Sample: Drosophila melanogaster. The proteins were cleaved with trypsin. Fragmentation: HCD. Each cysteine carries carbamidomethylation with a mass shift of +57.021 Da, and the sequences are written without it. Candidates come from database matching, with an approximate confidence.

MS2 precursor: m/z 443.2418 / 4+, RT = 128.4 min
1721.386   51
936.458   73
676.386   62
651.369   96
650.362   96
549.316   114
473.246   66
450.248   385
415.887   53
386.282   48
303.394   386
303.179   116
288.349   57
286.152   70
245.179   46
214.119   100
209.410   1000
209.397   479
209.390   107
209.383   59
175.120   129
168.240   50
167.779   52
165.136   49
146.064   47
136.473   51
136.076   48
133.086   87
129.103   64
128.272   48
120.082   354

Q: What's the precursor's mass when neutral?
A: With 1.00728 as the proton mass, (m/z − 1.00728) × 4 = 1768.938 Da.

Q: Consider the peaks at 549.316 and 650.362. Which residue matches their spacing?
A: For a gap of 101.046, the match is threonine (T), with residue mass 101.048.

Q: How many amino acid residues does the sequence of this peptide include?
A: 15 residues long.

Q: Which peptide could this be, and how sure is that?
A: VNFDKFGQLATVFQR (99%)

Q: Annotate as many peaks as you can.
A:
175.12 y1
303.18 y2
450.25 y3
549.32 y4
650.36 y5
214.12 b2
936.46 b8
286.15 y2-NH3
120.08 immonium F

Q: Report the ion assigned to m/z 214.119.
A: The signal at m/z 214.119 is annotated b2: the first 2 residues (VN), charge 1+.

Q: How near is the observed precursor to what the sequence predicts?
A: Compared with the calculated m/z (443.2388), the error amounts to +6.8 ppm.

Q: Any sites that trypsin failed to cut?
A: 1, located after K5.

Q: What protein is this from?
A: Acetyl-CoA acetyltransferase 1, isoform A (Acat1, Q9W3N9), residues 242 to 256.